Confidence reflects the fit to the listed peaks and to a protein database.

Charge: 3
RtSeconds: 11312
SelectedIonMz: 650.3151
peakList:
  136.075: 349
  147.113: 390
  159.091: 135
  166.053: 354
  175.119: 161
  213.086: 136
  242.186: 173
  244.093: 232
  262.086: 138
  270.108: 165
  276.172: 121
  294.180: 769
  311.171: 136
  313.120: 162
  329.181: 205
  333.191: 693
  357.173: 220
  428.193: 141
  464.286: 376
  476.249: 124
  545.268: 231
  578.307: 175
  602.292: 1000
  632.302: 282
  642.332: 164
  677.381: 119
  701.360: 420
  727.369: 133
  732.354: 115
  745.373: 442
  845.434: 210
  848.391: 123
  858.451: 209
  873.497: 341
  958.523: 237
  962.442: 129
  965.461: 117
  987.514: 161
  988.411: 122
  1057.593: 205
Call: LKDTESAIENM(ox)VGPDWK
Est. probability: 0.99
Other contenders: -
Modifications: oxidation on M11 | Elemental formula: C84H133N21O30S | Mass error: -0.7 ppm | Bond coverage: 10 of 16 | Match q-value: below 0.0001 | Protein: Dynamin-like GTPase OPA1, mitochondrial (OPA1, U3DNY8) | Residues: 811-827 | Precursor neutral mass: 1947.923 Da | Order not fixed by the main ion series: L1-K2, D3-A7, P14-D15
Ions assigned: 147.11 [y1], 159.09 [immonium W], 213.09 [internal PD], 242.19 [b2], 244.09 [internal EN], 262.09 [internal NM(ox)], 270.11 [internal GPD], 333.19 [y2], 357.17 [internal IEN], 545.27 [y4], 602.29 [y5], 701.36 [y6], 727.37 [b7-H2O], 745.37 [b7], 848.39 [y7], 858.45 [b8], 962.44 [y8], 987.51 [b9]

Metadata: Species listed for the study: Callithrix jacchus and Mus musculus. Protease: trypsin. Acquisition: HCD on Q Exactive HF-X.